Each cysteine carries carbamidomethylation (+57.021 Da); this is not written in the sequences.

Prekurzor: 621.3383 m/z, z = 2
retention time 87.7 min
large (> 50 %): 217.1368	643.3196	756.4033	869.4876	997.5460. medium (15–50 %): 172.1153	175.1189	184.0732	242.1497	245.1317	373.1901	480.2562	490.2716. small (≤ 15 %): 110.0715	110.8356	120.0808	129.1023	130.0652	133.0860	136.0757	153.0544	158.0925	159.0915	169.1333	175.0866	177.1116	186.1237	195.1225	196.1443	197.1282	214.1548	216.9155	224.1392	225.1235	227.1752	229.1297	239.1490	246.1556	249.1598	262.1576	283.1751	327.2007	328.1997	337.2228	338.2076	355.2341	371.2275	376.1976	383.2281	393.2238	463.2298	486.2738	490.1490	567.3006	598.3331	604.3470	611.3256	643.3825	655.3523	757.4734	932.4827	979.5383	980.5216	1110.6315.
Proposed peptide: MIQLLYSFAR - firm
PTMs: none
Precursor mass error: -1.4 ppm
Explained intensity: 80%
Backbone bonds with an ion: 9 of 9
From protein: Peroxisomal membrane protein MPV17 and related proteins (A0A0F7SF46)
Position in protein: 1-10
Measured neutral mass: 1240.662 Da
Peak assignments: 120.0808 (immonium F), 136.0757 (immonium Y), 158.0925 (y1-NH3), 175.1189 (y1), 214.1548 (IQ-CO internal), 217.1368 (a2), 227.1752 (LL internal), 229.1297 (y2-NH3), 242.1497 (IQ internal), 245.1317 (b2), 246.1556 (y2), 355.2341 (IQL internal), 373.1901 (b3), 376.1976 (y3-NH3), 393.2238 (y3), 463.2298 (y4-NH3), 480.2562 (y4), 486.2738 (b4), 490.2716 (y8-H2O^2+), 643.3196 (y5), 756.4033 (y6), 869.4876 (y7), 979.5383 (y8-H2O), 980.5216 (y8-NH3), 997.5460 (y8), 1110.6315 (y9)

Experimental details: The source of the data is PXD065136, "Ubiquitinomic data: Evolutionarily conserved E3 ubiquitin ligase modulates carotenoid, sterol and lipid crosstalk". Organism(s): Phaffia rhodozyma. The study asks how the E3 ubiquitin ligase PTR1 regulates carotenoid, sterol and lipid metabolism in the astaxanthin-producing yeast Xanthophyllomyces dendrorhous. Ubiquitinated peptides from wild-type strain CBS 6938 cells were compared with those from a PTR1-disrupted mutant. Sample conditions: strain: CBS 6938; genotype: wild type; material: cells; time: 12 h culture; extract: K-ε-GG ubiquitin remnant peptide enrichment. Proteolysis was carried out with trypsin. Run on Q Exactive HF-X, fragmented with HCD.